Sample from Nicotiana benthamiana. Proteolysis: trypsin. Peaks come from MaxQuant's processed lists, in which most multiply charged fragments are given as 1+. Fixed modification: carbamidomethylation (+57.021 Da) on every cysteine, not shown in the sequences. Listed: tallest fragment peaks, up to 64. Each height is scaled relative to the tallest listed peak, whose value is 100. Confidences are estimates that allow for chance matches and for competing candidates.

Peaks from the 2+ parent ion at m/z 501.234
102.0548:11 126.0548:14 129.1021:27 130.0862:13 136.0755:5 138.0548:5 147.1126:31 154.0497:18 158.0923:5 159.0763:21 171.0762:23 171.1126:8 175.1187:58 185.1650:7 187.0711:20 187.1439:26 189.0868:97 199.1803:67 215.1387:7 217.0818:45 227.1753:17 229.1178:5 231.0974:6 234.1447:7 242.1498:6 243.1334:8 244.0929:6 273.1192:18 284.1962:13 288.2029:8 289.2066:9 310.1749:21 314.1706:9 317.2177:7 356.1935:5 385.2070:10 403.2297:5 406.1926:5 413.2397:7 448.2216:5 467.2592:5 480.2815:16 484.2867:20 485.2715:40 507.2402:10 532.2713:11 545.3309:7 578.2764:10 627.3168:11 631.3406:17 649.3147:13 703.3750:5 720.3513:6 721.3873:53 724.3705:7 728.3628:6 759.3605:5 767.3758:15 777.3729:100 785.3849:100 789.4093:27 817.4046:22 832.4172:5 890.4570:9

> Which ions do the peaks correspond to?
y1 +K = 147.1126, y2 +Y = 310.1749, y4 +GL = 480.2815, y5 +M(ox) = 627.3168, y6 +T = 728.3628, y7 +G = 785.3849, b2 +SE = 217.0818, y1-H2O = 129.1021, y1-NH3 = 130.0862, y7-CH4SO = 721.3873, y7-H2O = 767.3758, a2 = 189.0868, E immonium = 102.0548, Y immonium = 136.0755

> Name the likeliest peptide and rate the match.
SEGTM(ox)GLYK
Conf.: 0.99

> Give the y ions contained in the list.
y1, y2, y4, y5, y6 and y7.

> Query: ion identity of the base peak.
Peak m/z 785.3849 -> y7: the last 7 residues (GTMGLYK), charge 1+.

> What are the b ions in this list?
b2.